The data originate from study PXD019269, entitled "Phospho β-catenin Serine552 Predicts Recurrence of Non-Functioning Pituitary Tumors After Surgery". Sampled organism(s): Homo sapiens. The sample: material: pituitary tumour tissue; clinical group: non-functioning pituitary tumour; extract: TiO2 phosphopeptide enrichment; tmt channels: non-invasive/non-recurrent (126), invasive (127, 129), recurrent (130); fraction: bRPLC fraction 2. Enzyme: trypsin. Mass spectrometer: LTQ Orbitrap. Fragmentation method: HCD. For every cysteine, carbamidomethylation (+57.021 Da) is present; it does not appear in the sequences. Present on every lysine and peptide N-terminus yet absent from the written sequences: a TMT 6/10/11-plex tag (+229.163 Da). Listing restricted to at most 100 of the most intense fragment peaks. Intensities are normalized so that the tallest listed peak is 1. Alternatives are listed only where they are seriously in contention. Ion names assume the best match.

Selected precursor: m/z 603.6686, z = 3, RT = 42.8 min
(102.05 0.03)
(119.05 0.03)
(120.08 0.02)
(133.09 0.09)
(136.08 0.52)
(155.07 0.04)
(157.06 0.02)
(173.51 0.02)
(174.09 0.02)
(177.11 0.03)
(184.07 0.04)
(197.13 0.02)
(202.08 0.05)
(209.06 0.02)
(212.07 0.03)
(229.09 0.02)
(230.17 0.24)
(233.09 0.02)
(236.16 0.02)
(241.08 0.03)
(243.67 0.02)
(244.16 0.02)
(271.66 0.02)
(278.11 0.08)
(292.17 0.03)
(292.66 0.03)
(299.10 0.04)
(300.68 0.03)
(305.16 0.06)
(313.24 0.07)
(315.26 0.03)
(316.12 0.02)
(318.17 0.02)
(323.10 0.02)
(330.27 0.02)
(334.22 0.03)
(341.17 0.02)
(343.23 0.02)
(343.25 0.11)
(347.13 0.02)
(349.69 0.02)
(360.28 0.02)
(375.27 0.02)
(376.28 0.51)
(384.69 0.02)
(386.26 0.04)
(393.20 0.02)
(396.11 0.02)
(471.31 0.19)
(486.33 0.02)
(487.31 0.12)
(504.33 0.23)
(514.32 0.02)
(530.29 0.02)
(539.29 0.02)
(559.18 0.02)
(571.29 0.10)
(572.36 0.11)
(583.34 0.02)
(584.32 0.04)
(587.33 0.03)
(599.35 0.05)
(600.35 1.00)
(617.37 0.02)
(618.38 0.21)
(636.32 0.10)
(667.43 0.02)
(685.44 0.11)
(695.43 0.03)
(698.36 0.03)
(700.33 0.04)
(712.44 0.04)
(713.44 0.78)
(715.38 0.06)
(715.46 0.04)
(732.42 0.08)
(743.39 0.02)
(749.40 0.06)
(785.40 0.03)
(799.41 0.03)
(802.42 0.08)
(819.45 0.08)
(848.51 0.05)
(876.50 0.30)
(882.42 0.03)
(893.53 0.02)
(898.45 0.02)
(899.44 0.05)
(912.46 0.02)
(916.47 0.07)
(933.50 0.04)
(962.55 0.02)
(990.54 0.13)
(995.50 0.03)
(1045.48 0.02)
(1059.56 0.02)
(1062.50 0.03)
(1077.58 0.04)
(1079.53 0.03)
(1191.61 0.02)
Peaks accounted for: 376.28 = y1; 504.33 = y2; 618.38 = y3; 732.42 = y4; 819.45 = y5; 933.50 = y6; 343.25 = b1; 471.31 = b2; 600.35 = b3; 713.44 = b4; 876.50 = b5; 990.54 = b6; 1077.58 = b7; 1191.61 = b8; 486.33 = y2-18; 487.31 = y2-17; 244.16 = y2-17(2+); 802.42 = y5-17; 916.47 = y6-17; 1079.53 = y7-17; 695.43 = b4-18; 1059.56 = b7-18; 315.26 = a1; 572.36 = a3; 685.44 = a4; 848.51 = a5; 962.55 = a6; 174.09 = int NS-28; 184.07 = int NS-18; 202.08 = int NS; 229.09 = int NN; 278.11 = int YN; 316.12 = int NSN; 102.05 = imm E; 136.08 = imm Y; 230.17 = whole tag
Likeliest peptide: LQEIYNSNNQK
Assignment confidence: 99%
PTMs: only the fixed ones | Molecular formula: C73[13C]8H131N19[15N]2O25 | Calculated mass: 1807.9834 Da | Intensity explained: 73% | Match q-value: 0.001 | Taxon: Homo sapiens | Neutral mass: 1807.984 Da | Termini: one end was not made by the enzyme | Order not fixed by the main ion series: none